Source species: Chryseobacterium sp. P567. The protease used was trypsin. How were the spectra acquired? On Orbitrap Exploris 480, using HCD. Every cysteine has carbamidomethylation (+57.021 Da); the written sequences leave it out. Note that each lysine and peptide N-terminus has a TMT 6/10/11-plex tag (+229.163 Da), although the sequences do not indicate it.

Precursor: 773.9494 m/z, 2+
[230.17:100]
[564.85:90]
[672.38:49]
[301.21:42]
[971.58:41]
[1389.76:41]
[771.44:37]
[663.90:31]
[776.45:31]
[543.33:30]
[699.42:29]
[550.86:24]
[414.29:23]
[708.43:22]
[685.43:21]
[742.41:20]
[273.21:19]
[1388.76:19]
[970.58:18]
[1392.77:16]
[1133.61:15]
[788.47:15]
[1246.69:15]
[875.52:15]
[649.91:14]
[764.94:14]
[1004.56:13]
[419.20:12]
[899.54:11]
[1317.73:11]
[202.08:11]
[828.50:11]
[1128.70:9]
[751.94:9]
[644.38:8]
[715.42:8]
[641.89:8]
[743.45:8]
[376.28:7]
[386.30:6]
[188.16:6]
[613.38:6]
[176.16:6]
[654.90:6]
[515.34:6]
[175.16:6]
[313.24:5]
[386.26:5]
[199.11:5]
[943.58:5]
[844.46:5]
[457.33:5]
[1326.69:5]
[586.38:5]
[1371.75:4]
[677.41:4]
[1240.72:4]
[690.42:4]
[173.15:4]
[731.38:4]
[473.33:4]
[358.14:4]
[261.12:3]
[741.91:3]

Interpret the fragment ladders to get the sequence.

The 2+ precursor at m/z 773.9494 corresponds to a neutral mass of 1545.884 Da.

y series, reading in from the C-terminus, initial value water plus a proton (19.018):
y? 419.20: +400.18 = unidentified residues
y? 776.45: +357.25 = K(+229.16)
y? 875.52: +99.07 = V
y? 1004.56: +129.04 = E
y? 1133.61: +129.05 = E
y? 1246.69: +113.08 = L/I
From the final y ion to the full peptide (MH+): 300.20 = A with the terminal +229.16

b series, read from the N-terminus, beginning at a proton (1.007):
b1 301.21: +300.20 = A with the terminal +229.16
b2 414.29: +113.08 = L/I
b3 543.33: +129.04 = E
b4 672.38: +129.05 = E
b5 771.44: +99.06 = V
b6 1128.70: +357.26 = K(+229.16)
(MH+ - H2O) less the final b ion: 400.18 = unidentified residues

Combined: ALEEVK[400.18 Da]. These steps give only the mass of each gap. L is written for L/I.

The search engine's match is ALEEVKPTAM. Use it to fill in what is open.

- PTAM: calculated 400.178, observed 400.18
The peptide's calculated mass is 1545.884 Da.

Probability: 99%
What each peak is:
ion	m/z
tag ion	230.17
b6^2	564.85
b4	672.38
b1	301.21
b5	771.44
b8^2	663.90
y5	776.45
b3	543.33
b9^2	699.42
b2	414.29
a1	273.21
y8	1133.61
y9	1246.69
y6	875.52
parent-H2O^2	764.94
y7	1004.56
y4	419.20
b6	1128.70
a4	644.38
internal EEVK	715.42
a5	743.45
a2	386.30
b7^2	613.38
b8-H2O^2	654.90
a3	515.34
internal PT	199.11
internal VK	457.33
b9-H2O^2	690.42